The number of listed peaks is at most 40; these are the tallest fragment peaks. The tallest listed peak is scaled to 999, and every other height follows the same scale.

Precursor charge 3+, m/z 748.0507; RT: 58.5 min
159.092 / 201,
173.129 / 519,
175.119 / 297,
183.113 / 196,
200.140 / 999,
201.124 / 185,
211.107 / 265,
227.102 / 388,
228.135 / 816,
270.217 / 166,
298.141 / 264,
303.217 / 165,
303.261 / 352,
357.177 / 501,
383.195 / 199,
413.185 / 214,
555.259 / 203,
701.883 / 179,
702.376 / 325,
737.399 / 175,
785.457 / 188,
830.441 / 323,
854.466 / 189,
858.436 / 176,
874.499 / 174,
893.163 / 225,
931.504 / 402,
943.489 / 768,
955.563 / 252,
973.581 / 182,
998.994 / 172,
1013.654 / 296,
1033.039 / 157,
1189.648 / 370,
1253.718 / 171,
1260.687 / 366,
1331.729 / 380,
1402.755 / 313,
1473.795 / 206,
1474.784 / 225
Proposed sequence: NLEPEWAAAASEVKEQTK[Propionyl]GK [50%]; else NLEPEWAAAASEVK[Propionyl]EQTKGK [35%]
The peaks do not settle the modification site.
Source protein: Protein disulfide-isomerase A6 (PDIA6, Q15084)
Protein positions: 195-214
Observed mass: 2241.130 Da
Marked peaks for the leading candidate:
m/z 159.092: immonium W
m/z 200.140: a2
m/z 211.107: b2-17
m/z 227.102: internal EP
m/z 228.135: b2
m/z 357.177: b3
m/z 413.185: internal PEW
m/z 555.259: internal PEWAA
m/z 701.883: y13(2+)
m/z 737.399: y14(2+)
m/z 830.441: y15(2+)
m/z 874.499: y7
m/z 943.489: y17(2+)
m/z 955.563: y8-18
m/z 973.581: y8
m/z 998.994: y18-18(2+)
m/z 1189.648: y10
m/z 1260.687: y11
m/z 1331.729: y12
m/z 1402.755: y13
m/z 1473.795: y14

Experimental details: Species: Homo sapiens. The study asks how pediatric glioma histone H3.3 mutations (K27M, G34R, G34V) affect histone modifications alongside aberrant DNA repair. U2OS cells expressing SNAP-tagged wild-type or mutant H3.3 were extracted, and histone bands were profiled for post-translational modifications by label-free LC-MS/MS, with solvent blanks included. Total extracts run on SDS-PAGE; histone and SNAP-H3.3 bands excised, propionylated, trypsin digested, C8 StageTip cleaned; C18 nanoLC 50-min gradient, Q Exactive HF DDA top10. The sample: strain: U2OS; material: cells (histone gel bands from total extract). The enzyme used for digestion was trypsin. Setup: Q Exactive HF, HCD.